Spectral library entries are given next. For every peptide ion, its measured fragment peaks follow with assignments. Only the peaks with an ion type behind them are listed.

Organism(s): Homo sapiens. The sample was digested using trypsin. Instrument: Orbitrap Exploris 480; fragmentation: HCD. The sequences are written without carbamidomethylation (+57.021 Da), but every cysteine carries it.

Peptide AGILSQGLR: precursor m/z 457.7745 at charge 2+
843.505 10 [y8]
673.402 100 [y6]
560.317 81 [y5]
473.289 15 [y4]
345.227 13 [y3]
288.205 12 [y2]
271.178 13 [y2-17]
242.150 23 [b3]
175.119 80 [y1]
158.093 17 [y1-17]
Confidence: almost certain, 99%